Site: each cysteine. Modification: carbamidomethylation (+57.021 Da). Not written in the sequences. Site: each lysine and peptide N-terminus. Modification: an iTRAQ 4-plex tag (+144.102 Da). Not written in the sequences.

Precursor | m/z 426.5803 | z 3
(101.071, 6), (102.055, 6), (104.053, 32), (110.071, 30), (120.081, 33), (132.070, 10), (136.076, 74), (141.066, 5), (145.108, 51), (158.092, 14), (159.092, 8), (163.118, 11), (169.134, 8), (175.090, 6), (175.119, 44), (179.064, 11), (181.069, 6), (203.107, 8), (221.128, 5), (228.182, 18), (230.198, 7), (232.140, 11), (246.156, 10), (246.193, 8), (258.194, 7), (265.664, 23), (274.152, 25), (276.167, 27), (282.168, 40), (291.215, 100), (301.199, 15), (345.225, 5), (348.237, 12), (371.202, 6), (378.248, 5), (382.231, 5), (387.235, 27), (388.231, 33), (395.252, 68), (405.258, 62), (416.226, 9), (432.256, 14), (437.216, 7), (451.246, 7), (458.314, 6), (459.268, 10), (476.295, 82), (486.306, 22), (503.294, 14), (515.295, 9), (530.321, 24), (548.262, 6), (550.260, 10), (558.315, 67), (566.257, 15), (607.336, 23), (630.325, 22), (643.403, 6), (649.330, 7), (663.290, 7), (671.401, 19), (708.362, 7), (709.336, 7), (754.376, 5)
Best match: HLYLMANK, probability 99%
Chemical formula: C53[13C]6H96N14[15N]2O13S
Theoretical neutral mass: 1276.7205 Da
Mass error: -1.2 ppm
Share of listed intensity explained: 56%
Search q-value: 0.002
Source protein: Threonine synthase-like 1 (Thnsl1, Q8BH55)
Protein positions: 575-582
Order not fixed by the main ion series: none
Matched peaks:
m/z 104.053: M immonium
m/z 110.071: H immonium
m/z 136.076: Y immonium
m/z 145.108: intact tag
m/z 282.168: b1
m/z 291.215: y1
m/z 388.231: y2-NH3
m/z 395.252: b2
m/z 405.258: y2
m/z 459.268: y3-NH3
m/z 476.295: y3
m/z 530.321: a3
m/z 558.315: b3
m/z 607.336: y4
m/z 643.403: a4
m/z 671.401: b4

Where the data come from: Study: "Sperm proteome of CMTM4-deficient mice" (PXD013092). Sample from Mus musculus. Recorded for this sample: material: sperm; itraq mix: Cmtm4 knockout and wild type. The enzyme used for digestion was trypsin. The data come from Q Exactive.